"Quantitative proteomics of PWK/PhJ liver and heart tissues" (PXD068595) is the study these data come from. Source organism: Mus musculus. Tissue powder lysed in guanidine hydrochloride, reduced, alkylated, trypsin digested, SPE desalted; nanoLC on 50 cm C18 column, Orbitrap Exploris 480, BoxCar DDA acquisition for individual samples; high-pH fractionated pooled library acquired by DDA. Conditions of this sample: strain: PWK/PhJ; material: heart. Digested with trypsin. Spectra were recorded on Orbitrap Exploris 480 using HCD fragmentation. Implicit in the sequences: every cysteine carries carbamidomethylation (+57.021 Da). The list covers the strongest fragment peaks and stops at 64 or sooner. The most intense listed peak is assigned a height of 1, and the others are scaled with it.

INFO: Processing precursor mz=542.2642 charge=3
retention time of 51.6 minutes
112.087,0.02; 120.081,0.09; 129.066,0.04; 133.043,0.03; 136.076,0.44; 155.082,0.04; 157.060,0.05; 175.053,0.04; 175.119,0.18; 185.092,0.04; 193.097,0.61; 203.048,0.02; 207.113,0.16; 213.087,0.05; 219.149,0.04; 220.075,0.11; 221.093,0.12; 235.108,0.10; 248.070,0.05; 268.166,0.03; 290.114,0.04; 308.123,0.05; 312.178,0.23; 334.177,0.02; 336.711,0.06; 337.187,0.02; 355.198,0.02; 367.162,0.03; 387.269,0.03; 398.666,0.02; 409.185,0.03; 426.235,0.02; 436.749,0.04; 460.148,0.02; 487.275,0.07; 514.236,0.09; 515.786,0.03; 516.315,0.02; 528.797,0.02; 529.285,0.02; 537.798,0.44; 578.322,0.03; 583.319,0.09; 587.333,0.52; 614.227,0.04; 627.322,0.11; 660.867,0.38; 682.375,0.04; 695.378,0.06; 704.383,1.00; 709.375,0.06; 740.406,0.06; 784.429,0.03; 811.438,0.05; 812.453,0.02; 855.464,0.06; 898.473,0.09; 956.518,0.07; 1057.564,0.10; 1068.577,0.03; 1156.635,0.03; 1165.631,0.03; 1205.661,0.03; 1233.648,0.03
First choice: CSPDPGLSALLSDHR
Posterior probability: 0.99
Runners-up: -
Theoretical neutral mass: 1623.7675 Da; Intensity explained: 19%; Organism: Mus musculus; Neutral mass: 1623.771 Da; Residues whose order the peaks leave open: C1-S2, P3-D4, S12-D13
Fragment annotation: immonium R-NH3 at 112.087 | a1 at 133.043 | y1 at 175.119 | a2 at 220.075 | b2 at 248.070 | y2 at 312.178 | b4 at 460.148 | y4 at 514.236 | y11++ at 583.319 | b6 at 614.227 | y5 at 627.322 | y6 at 740.406 | y7 at 811.438 | y8 at 898.473 | y10 at 1068.577 | y11 at 1165.631